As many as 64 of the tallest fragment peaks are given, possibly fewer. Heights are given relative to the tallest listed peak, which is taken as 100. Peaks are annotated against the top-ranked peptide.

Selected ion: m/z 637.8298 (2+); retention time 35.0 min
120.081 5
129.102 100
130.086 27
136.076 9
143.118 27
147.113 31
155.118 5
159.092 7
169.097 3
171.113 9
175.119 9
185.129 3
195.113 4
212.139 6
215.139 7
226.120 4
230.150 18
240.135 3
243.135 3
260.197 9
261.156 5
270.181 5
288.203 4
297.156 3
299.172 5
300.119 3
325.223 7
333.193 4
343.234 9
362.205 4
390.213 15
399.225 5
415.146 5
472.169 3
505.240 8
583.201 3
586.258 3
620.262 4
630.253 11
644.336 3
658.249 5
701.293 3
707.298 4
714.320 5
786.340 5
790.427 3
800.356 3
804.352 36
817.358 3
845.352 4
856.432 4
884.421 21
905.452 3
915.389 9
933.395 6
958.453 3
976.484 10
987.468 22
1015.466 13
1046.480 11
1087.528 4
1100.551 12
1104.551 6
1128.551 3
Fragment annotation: 129.102 y1-H2O, 130.086 y1-NH3, 143.118 a2, 147.113 y1, 171.113 b2, 260.197 y2, 299.172 b3, 790.427 y6, 856.432 a8, 884.421 b8, 905.452 y7, 976.484 y8, 987.468 a9, 1015.466 b9, 1087.528 y9-NH3, 1100.551 a10, 1104.551 y9, 1128.551 b10
Rank 1: GLQADRENMLK
P(correct): 0.99
Next best: n/a
Modifications: none | Theoretical neutral mass: 1273.6449 Da | Bonds covered: 7 of 10 | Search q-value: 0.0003 | Source protein: Adenylosuccinate lyase, putative (TDE_1499, Q73MK9) | Species: Treponema denticola | Neutral mass: 1273.645 Da
Another precursor seems to contribute: TKIEPSDDGWK (2+, m/z 638.31): 230.150 b2, 333.193 y2, 343.234 b3, 390.213 y3, 505.240 y4, 707.298 y6, 804.352 y7, 933.395 y8, 1046.480 y9

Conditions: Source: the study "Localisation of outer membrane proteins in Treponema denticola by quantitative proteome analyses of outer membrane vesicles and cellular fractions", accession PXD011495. The sample originates from Treponema denticola ATCC 35405. Sample conditions: strain: ATCC 35405. The protease here was trypsin. The instrument was Q Exactive, and the fragmentation method was HCD.